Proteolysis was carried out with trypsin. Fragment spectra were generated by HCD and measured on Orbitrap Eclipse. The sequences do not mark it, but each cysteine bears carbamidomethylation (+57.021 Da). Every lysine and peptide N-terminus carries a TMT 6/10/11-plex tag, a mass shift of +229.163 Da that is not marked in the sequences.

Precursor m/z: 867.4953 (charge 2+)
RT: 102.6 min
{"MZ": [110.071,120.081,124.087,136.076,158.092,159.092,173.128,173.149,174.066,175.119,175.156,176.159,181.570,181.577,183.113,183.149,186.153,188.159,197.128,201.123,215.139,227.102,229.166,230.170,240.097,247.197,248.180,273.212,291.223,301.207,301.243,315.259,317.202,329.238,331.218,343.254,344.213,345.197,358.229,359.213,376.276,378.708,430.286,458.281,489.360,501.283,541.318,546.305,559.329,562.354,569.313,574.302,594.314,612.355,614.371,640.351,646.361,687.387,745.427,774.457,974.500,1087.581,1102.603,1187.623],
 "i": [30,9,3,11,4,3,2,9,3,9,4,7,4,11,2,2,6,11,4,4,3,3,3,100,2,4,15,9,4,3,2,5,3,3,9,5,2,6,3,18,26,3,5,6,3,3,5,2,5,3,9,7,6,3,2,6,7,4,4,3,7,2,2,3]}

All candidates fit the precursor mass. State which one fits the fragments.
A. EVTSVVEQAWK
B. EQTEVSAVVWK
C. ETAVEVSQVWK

A = EVTSVVEQAWK. Matched b and y ion counts: 7 for A, 4 for B and 3 for C.

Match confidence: 99%
Peak labels:
ion	m/z
imm. W	159.092
cleaved tag	230.170
a1	331.218
b1	359.213
y1	376.276
a2	430.286
b2	458.281
b3-18	541.318
b3	559.329
y2	562.354
b4	646.361
b5	745.427
Another precursor seems to contribute: ESQISAEIELLPTNDKK/3 at m/z 868.17, with b3 574.302, b4 687.387, b7 974.500, b8 1087.581